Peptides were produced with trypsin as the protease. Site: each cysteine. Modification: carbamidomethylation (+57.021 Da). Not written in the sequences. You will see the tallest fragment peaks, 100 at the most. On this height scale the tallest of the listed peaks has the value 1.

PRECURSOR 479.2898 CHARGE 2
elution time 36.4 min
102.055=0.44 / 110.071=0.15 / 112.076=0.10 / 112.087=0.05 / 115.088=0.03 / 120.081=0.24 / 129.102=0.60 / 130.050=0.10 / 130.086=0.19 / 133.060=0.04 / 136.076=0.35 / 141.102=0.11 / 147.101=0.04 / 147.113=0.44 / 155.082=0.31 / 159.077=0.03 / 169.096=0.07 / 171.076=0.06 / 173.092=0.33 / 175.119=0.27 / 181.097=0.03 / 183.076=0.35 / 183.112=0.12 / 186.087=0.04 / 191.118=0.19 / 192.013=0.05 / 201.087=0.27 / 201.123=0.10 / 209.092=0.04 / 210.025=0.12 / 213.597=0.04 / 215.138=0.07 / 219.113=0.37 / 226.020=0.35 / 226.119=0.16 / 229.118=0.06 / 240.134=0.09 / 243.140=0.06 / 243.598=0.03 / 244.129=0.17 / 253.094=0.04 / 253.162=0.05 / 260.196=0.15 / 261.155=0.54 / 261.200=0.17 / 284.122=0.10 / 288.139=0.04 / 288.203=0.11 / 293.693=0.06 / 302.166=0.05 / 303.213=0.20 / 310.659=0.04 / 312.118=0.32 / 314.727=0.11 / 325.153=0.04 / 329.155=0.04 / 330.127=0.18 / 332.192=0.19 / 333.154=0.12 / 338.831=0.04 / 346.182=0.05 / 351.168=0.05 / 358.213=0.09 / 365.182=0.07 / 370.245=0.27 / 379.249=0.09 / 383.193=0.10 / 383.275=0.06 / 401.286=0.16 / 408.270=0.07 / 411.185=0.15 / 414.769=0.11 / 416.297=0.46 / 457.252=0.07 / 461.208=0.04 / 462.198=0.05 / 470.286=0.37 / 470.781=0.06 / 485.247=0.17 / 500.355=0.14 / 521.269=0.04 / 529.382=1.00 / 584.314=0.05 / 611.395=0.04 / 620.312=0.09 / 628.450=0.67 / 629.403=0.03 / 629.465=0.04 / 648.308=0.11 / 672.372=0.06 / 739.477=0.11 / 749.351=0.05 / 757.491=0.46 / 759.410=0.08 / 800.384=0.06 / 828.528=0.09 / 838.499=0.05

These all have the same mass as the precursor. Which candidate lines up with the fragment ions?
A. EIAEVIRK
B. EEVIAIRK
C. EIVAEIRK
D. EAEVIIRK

D.

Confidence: 0.99
Fragment ions: y4 529.382, y5 628.450, y1-H2O 129.102, y6 757.491, y3 416.297, a1 102.055, y1 147.113, parent-H2O^2+ 470.286, b2-H2O 183.076, a2 173.092, b3-H2O 312.118, b2 201.087, y6-H2O^2+ 370.245, y2 303.213, y1-NH3 130.086, b3 330.127, b4-H2O 411.185, y7^2+ 414.769, y6-H2O 739.477, y5^2+ 314.727, int. EV-CO 201.123, y7 828.528, y6^2+ 379.249, int. EV 229.118, int. IIR 383.275, parent-NH3^2+ 470.781, imm. R-NH3 112.087